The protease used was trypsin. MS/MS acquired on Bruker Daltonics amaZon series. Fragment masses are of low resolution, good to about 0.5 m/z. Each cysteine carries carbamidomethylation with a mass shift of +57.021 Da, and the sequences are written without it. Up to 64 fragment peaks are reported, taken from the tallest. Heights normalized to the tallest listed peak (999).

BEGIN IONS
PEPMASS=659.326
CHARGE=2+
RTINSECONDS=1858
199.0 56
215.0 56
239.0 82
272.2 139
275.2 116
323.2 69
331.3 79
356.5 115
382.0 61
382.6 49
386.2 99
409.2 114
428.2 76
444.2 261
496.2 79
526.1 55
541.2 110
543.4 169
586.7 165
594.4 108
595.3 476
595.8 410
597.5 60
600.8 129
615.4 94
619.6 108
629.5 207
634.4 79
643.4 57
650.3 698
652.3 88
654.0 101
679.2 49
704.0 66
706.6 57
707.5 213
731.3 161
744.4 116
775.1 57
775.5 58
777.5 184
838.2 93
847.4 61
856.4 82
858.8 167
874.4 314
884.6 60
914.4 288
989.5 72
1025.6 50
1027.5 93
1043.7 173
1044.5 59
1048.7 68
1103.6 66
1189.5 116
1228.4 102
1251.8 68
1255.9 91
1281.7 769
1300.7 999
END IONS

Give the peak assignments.
- 275.2: y2+ +QK
- 541.2: y4+ +HE
- 775.5: y6+ +FS
- 874.4: y7+ +V
- 989.5: y8+ +D
- 1189.5: y10+ +SL
- 595.3: y10++
- 444.2: b4+
- 543.4: b5+ +V
- 272.2: b5++
- 777.5: b7+ +FS
- 914.4: b8+ +H
- 1043.7: b9+ +E
- 386.2: y3-H2O+
- 856.4: y7-H2O+
- 199.0: b2-NH3+
- 1025.6: b9-H2O+
- 650.3: p-H2O++
- 1044.5: b9+ M+1

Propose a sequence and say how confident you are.
KSLDVFSHEQK [near certain]

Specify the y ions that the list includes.
y2, y4, y6, y7, y8 and y10.

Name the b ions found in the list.
b4, b5, b7, b8 and b9.

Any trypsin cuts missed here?
Missed cleavages: 1; C-terminal to K1.